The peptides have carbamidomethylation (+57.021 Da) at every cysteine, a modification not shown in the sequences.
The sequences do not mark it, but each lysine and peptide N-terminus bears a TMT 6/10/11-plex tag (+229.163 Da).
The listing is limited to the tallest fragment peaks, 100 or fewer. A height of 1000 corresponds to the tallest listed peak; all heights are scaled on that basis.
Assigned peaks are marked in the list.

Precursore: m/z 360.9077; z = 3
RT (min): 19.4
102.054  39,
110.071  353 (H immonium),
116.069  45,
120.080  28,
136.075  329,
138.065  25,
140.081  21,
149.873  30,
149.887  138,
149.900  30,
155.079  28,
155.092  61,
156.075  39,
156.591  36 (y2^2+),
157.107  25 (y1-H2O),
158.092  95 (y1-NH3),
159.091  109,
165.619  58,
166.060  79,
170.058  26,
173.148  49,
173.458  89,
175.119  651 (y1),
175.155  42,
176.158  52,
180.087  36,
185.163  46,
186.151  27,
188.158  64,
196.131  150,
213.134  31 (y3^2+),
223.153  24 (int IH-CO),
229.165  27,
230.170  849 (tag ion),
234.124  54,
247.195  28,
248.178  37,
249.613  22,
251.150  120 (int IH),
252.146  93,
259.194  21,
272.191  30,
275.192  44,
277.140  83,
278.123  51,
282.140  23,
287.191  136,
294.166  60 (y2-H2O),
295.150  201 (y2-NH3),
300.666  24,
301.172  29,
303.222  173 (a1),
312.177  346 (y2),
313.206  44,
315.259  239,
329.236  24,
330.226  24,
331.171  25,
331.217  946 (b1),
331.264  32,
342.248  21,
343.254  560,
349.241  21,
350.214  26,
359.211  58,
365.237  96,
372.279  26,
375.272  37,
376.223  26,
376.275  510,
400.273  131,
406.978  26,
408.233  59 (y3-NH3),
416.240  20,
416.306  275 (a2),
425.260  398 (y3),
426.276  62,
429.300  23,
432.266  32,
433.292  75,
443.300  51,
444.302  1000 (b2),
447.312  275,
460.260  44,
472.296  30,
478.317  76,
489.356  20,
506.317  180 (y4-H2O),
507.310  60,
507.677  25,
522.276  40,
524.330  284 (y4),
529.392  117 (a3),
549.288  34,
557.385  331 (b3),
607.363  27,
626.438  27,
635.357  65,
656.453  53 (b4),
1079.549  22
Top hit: TLIVIHR, probability 0.99
Modified residues: only the fixed ones
Monoisotopic mass: 1079.7018 Da
Explained intensity: 56%
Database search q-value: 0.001
Residues whose order the peaks leave open: none

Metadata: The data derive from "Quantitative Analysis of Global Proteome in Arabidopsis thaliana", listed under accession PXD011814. Organism: Arabidopsis thaliana. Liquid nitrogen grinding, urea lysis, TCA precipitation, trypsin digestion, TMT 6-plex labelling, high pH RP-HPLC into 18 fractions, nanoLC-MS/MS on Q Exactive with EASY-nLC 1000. Recorded for this sample: material: seedling. Protease used: trypsin. Note that the data were acquired on Q Exactive with HCD fragmentation.